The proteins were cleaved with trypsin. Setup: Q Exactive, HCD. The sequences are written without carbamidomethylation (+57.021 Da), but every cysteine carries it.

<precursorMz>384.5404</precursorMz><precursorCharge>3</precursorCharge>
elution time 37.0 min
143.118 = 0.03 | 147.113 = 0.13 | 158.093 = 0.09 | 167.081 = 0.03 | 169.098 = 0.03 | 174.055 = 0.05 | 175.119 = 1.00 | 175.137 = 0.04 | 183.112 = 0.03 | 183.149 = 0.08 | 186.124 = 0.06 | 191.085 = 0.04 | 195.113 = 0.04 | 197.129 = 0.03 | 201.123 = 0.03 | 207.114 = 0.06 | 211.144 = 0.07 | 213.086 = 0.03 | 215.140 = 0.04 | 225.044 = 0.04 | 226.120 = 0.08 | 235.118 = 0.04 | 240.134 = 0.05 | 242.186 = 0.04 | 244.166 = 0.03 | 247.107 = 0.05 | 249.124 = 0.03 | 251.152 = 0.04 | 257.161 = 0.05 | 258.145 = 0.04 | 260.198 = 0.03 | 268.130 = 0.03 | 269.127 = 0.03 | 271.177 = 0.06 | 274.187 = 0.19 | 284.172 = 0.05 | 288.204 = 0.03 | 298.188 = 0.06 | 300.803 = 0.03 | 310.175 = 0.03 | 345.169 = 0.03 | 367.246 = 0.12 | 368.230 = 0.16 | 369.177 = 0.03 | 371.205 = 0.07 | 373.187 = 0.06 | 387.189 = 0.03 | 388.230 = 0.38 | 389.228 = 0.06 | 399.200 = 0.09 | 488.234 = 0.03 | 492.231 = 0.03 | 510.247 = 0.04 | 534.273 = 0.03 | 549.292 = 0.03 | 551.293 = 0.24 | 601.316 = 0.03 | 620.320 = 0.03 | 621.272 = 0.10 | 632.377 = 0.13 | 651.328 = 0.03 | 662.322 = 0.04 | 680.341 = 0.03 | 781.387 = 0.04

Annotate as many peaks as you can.
m/z 158.093: y1-NH3
m/z 175.119: y1
m/z 240.134: internal-KE-H2O
m/z 242.186: b2
m/z 257.161: y2-NH3
m/z 258.145: internal-KE
m/z 274.187: y2
m/z 371.205: y3-NH3
m/z 388.230: y3
m/z 488.234: internal-KETE
m/z 534.273: y4-NH3
m/z 551.293: y4
m/z 601.316: b5
m/z 662.322: y5-H2O
m/z 680.341: y5
m/z 781.387: y6

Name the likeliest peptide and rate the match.
1) LKETEYNVR (0.99)